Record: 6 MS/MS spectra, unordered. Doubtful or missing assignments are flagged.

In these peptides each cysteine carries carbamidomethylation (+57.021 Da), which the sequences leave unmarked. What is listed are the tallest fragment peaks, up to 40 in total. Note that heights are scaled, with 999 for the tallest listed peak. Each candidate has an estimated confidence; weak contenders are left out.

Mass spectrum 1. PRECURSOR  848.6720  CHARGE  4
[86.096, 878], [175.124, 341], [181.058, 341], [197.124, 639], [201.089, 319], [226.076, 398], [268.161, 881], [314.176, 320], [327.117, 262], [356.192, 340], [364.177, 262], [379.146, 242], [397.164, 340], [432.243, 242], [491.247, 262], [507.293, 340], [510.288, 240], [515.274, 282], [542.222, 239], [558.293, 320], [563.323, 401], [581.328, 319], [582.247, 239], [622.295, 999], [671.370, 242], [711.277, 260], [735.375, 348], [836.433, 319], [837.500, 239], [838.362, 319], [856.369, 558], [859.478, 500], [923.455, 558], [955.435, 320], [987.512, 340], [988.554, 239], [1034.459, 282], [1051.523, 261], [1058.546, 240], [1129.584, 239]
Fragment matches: 622.295 = y5, 735.375 = y6, 836.433 = y7, 923.455 = y8, 1051.523 = y9, 558.293 = y5-CH4SO, 987.512 = y9-CH4SO, 542.222 = b5-H2O, 856.369 = b8-H2O, 955.435 = b9-H2O, 356.192 = internal QNL, 510.288 = internal PVALE, 581.328 = internal PVALEA, 86.096 = Imm-L/I
Candidates, best first:
  QSSEQNLSVPVALEAASSIAESAAQSTITM[Oxidation]QAR (60%)
  something unlisted (40%)

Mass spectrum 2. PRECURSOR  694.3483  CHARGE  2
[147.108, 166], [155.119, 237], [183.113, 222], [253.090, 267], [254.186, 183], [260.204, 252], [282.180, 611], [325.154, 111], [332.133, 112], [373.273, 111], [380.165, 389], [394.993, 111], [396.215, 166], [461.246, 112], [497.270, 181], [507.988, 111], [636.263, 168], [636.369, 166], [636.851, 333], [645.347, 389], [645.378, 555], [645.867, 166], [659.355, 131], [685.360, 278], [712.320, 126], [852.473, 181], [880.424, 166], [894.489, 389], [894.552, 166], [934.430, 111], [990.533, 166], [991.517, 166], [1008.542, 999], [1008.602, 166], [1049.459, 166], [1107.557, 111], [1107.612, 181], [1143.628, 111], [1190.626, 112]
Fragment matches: 373.273 = y3, 894.489 = y7, 1008.542 = y8, 1107.612 = y9, 380.165 = b3, 990.533 = y8-H2O, 991.517 = y8-NH3, 183.113 = b2-H3PO4, 282.180 = b3-H3PO4, 497.270 = b5-H3PO4, 1143.628 = b10-H3PO4, 253.090 = a2, 645.347 = precursor-H3PO4^2
Candidates, best first:
  S[Phospho]LVNTYQEILK (99%)
PTMs: phosphorylation on S1

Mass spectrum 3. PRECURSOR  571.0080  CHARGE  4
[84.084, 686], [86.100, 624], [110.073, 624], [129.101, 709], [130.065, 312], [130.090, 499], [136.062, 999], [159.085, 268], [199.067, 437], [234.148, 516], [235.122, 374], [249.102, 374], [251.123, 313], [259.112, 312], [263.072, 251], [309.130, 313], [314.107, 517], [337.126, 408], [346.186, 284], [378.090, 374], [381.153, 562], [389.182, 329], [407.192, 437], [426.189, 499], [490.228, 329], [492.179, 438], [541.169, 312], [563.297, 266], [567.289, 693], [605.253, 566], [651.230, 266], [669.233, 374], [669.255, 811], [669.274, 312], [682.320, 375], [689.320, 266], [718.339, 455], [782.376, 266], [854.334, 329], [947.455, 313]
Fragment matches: 234.148 = y2, 567.289 = y4, 682.320 = y5, 947.455 = y7, 407.192 = b3, 669.255 = b5, 129.101 = y1-H2O, 389.182 = b3-H2O, 490.228 = b4-CH4SO, 605.253 = b5-CH4SO, 718.339 = b6-CH4SO, 381.153 = internal HQD, 492.179 = internal CGHH, 110.073 = Imm-H
Candidates, best first:
  KYDM[Oxidation]DLVVCGHHQDFWSK (90%)
PTMs: oxidation on M4

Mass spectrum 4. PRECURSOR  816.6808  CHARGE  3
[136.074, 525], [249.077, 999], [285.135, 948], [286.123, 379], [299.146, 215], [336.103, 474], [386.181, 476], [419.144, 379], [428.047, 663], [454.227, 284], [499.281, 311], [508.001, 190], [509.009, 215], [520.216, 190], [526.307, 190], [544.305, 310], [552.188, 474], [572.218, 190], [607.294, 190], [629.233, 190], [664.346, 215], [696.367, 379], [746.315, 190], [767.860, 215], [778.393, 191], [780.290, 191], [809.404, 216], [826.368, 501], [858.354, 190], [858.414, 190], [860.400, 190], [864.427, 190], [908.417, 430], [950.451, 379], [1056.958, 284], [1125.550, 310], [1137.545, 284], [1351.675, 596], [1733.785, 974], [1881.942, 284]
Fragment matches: 249.077 = y2, 336.103 = y3, 552.188 = y5, 285.135 = b2, 386.181 = b3, 908.417 = b8, 1733.785 = b16, 1056.958 = b19^2, 696.367 = b14-H3PO4^2, 950.451 = b18-H3PO4^2, 419.144 = internal TDSD, 136.074 = Imm-Y
Candidates, best first:
  FHTLS[Phospho]GGKPQVEGAEDYTDSDD (85%)
  FHT[Phospho]LSGGKPQVEGAEDYTDSDD (5%)
Positional isomers that this scan does not fully resolve.
PTMs: phosphorylation on S5

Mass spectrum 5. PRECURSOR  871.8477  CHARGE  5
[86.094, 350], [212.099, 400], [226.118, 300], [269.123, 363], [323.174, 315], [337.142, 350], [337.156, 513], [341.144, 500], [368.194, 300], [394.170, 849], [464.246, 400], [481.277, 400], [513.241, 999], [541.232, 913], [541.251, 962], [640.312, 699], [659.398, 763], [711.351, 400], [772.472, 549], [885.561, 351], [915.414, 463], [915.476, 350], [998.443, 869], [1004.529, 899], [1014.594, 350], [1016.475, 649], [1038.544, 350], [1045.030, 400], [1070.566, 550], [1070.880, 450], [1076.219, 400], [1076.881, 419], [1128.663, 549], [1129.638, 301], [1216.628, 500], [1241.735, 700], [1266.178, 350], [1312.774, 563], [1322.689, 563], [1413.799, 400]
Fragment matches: 659.398 = y5, 772.472 = y6, 885.561 = y7, 1014.594 = y8, 1128.663 = y9, 1241.735 = y10, 1312.774 = y11, 1413.799 = y12, 1045.030 = y17^2, 1216.628 = y21^2, 1266.178 = y22^2, 1322.689 = y23^2, 1004.529 = y27^3, 1076.219 = y29^3, 915.414 = b9, 1016.475 = b10, 337.156 = b3-H2O, 394.170 = b4-H2O, 541.232 = b5-H2O, 640.312 = b6-H2O, 711.351 = b7-H2O, 998.443 = b10-H2O, 368.194 = internal PNGV, 481.277 = internal PNGVL, 86.094 = Imm-L/I
Candidates, best first:
  EPQGFVADATINTPNGVLVASGKHEDMYTAINELINKLER (90%)
PTMs: none

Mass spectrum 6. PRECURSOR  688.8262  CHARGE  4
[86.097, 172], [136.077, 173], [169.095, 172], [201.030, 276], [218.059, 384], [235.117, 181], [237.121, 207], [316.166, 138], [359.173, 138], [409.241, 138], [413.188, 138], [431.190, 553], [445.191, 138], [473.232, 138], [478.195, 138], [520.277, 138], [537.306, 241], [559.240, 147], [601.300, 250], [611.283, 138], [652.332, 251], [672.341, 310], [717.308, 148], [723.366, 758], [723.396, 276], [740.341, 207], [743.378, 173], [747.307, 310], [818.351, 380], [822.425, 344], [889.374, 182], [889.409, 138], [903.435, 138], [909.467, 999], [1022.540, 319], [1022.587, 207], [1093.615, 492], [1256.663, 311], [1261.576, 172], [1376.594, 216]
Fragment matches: 409.241 = y3, 537.306 = y4, 652.332 = y5, 723.366 = y6, 822.425 = y7, 909.467 = y8, 1022.540 = y9, 1256.663 = y11, 218.059 = b2, 747.307 = b7, 818.351 = b8, 889.374 = b9, 520.277 = y4-NH3, 169.095 = internal PA, 316.166 = internal PAF, 431.190 = internal PAFD, 478.195 = internal ADQY, 601.300 = internal PAFDVA, 86.097 = Imm-L/I, 136.077 = Imm-Y
Candidates, best first:
  GCPAFDVAAACAGFTYALSVADQYVK (90%)
PTMs: only the fixed ones

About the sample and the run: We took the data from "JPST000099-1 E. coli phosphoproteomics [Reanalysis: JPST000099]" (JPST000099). The sample comes from Escherichia coli. Digestion protease: trypsin. Analysis was carried out on TripleTOF 5600.